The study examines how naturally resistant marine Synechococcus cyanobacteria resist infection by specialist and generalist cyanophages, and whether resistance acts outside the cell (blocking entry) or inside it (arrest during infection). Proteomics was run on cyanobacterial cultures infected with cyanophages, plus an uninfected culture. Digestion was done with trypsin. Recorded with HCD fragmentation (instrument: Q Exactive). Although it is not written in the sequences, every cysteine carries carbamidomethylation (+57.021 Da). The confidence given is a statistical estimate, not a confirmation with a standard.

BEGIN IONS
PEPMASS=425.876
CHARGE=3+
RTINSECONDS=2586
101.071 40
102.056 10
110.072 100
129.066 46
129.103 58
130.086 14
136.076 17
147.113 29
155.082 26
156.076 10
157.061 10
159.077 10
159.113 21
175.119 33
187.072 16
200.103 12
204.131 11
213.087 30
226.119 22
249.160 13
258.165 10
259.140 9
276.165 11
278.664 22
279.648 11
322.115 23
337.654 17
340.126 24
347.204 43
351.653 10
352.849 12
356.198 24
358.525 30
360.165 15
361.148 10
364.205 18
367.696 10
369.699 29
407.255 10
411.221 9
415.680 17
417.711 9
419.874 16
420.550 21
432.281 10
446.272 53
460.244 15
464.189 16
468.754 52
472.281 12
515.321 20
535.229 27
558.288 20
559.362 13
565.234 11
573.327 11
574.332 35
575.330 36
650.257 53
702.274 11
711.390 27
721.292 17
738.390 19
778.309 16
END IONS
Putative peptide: SDHPQHQVATR - probable, 90%
Modified residues: none; Chemical formula: C52H82N20O18; Intensity explained: 43%; Backbone bonds with an ion: 8 of 10; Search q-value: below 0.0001; Measured neutral mass: 1274.606 Da; Stretches of unproven order: S1-D2, P4-Q5
Peak assignments: 101.071 (Q immonium), 110.072 (H immonium), 175.119 (y1), 259.140 (y2-NH3), 276.165 (y2), 278.664 (y5-H2O^2), 322.115 (b3-H2O), 340.126 (b3), 347.204 (y3), 351.653 (b6^2), 356.198 (y6^2), 358.525 (y9^3), 411.221 (y7-H2O^2), 415.680 (b7^2), 419.874 (precursor-H2O^3), 446.272 (y4), 460.244 (y8-NH3^2), 468.754 (y8^2), 565.234 (b5), 574.332 (y5), 711.390 (y6)
Probably mixed in: AGADACER (2+, m/z 425.18): 129.066 (b2), 200.103 (b3), 464.189 (y3), 535.229 (y4), 650.257 (y5), 721.292 (y6)